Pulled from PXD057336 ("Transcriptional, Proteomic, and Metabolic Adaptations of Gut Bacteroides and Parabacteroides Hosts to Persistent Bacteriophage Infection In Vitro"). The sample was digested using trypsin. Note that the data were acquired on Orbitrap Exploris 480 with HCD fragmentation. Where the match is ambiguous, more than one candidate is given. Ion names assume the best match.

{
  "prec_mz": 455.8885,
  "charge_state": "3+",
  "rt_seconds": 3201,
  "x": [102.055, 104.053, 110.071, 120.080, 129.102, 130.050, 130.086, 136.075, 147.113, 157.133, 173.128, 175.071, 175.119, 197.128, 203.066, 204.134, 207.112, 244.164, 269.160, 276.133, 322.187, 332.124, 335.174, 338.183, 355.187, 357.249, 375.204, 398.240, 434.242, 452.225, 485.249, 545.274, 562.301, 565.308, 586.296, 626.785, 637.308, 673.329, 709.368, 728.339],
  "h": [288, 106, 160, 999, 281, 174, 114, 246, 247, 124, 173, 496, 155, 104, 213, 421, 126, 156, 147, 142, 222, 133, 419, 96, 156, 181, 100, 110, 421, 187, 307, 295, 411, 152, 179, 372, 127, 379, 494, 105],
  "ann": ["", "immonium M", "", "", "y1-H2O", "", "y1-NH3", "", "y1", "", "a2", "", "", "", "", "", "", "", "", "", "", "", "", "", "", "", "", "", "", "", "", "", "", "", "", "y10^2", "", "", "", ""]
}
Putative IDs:
  LSDRDLMIC(+57.02)DK (confidence 60%)
Neutral mass: 1364.644 Da
Another precursor seems to contribute: DSFQVMGK (2+), giving b2 203.066, y2 204.134, y3 335.174, y4 434.242, y5 562.301, y6 709.368